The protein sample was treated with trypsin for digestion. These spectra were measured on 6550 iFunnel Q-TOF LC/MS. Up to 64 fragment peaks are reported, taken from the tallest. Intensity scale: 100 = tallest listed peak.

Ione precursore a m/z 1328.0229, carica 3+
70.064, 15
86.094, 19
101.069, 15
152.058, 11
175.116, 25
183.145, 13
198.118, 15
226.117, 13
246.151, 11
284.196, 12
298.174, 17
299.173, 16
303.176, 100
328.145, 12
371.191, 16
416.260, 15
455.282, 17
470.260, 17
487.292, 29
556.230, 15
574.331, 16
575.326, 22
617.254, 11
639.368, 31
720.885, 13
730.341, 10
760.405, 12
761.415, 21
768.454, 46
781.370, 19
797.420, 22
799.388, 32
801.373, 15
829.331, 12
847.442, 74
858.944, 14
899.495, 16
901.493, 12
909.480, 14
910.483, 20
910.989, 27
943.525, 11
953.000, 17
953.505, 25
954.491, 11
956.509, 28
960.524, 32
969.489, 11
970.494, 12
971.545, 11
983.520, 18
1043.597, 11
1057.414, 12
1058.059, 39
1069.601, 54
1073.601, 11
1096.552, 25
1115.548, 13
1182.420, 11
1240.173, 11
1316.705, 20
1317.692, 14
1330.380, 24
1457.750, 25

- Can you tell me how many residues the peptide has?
  Residues: 37.

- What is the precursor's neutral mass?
  In daltons, 3981.047, from (m/z − 1.00728) × 3.

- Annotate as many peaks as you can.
  - y(1), 175.116
- y(3), 303.176
- y(4), 416.260
- y(5), 487.292
- y(6), 574.331
- y(7), 760.405
- y(8), 847.442
- y(9), 960.524
- y(10), 1073.601
- y(12), 1316.705
- y(16)²⁺, 909.480
- y(17)²⁺, 953.000
- y(19)²⁺, 1058.059
- b(4), 455.282
- b(7), 768.454
- b(8), 899.495
- b(9), 956.509
- b(10), 1069.601
- internal-PQ, 226.117
- internal-PIS, 298.174
- internal-PTAT, 371.191
- internal-LQDL, 470.260
- Imm-P, 70.064
- Imm-L/I, 86.094
- y(17)²⁺ isotope, 953.505

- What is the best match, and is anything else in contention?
  LLLDLAEMGLPTATEALDPISPQYLQDLISWSAIGAR - firm, 99%

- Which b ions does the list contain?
  b4, b7, b8, b9 and b10.

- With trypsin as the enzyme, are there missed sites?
  No site was missed.